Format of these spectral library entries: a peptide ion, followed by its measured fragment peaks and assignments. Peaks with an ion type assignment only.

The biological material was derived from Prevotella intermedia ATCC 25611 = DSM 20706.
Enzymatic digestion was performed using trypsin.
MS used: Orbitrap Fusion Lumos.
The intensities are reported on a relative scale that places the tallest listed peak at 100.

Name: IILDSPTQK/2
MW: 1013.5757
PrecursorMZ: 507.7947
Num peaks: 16
84.080 9 imm(K-NH3)
86.096 76 imm(L/I)
129.102 19 y1-H2O
130.086 5 y1-NH3
147.113 14 y1
199.108 8 internal-PT
199.181 100 a2
227.176 37 b2
275.173 5 y2
473.273 15 y4
542.291 5 y5-H2O
560.305 31 y5
675.333 25 y6
770.407 8 y7-H2O
788.416 76 y7
901.501 10 y8
ID confidence: very high

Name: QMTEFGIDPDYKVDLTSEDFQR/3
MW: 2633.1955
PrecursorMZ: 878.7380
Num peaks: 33
136.075 18 imm(Y)
175.119 16 y1
213.087 34 internal-DP
231.097 23 internal-TE
232.111 27 a2
260.106 19 b2
292.165 18 internal-YK
328.114 20 internal-DPD
344.127 29 b3-NH3
376.151 18 internal-PDY
433.210 15 internal-FGID
450.246 37 y3
472.186 13 b4-H2O
473.170 17 b4-NH3
504.245 22 internal-PDYK
565.273 20 y4
718.338 14 internal-PDYKVD
750.870 26 y12++
751.373 28 y12++ 13C
781.348 35 y6
856.909 69 y14++
882.394 55 y7
904.385 34 b8-H2O
914.424 21 y15++
995.478 54 y8
999.476 26 y17++
1073.010 28 y18++
1110.505 100 y9
1209.573 88 y10
1337.667 24 y11
1500.724 14 y12
1712.812 16 y14
1713.808 20 y14 13C
ID confidence: very high

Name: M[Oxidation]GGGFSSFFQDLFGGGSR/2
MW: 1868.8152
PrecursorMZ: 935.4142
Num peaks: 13
120.081 37 imm(F)
205.064 33 b2
255.108 24 b4-CH4SO
319.107 28 b4
433.216 80 y5
580.282 30 y6
693.371 58 y7
808.395 73 y8
1083.521 92 y10
1230.592 83 y11
1317.623 70 y12
1404.650 100 y13
1551.721 34 y14
ID confidence: very high

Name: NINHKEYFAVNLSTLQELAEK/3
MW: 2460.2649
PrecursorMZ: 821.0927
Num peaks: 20
110.071 23 imm(H)
120.080 68 imm(F)
129.102 54 y1-H2O
136.075 45 imm(Y)
200.139 41 a2
228.134 23 b2
347.192 14 y3
460.277 15 y4
559.275 21 b9++
589.318 17 y5
665.831 14 b11++
717.377 30 y6
830.460 23 y7
931.510 47 y8
1018.541 100 y9
1100.510 15 b9-NH3
1117.542 23 b9
1131.624 28 y10
1216.608 15 b10
1245.667 41 y11
ID confidence: very high

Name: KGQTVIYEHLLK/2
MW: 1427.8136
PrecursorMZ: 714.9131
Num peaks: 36
110.071 24 imm(H)
129.102 28 y1-H2O
147.112 13 y1
186.123 6 b2
251.150 6 internal-HL
260.197 26 y2
297.155 6 b3-NH3
314.182 9 b3
373.280 13 y3
380.193 6 internal-EHL
486.303 5 a5
496.287 7 b5-H2O
510.339 17 y4
514.298 11 b5
519.771 6 b9-H2O++
520.267 7 b9-NH3++
528.777 100 b9++
543.256 7 internal-IYEH
585.319 39 b10++
627.382 9 b6
639.382 8 y5
641.861 18 b11++
650.866 7 y11++
705.908 17 precursor-H2O++
706.405 19 precursor-NH3++
790.445 6 b7
802.445 23 y6
915.528 31 y7
919.487 41 b8
1014.596 15 y8
1028.552 5 a9
1056.545 20 b9
1115.643 19 y9
1169.629 18 b10
1282.712 6 b11
1300.724 24 y11
ID confidence: very high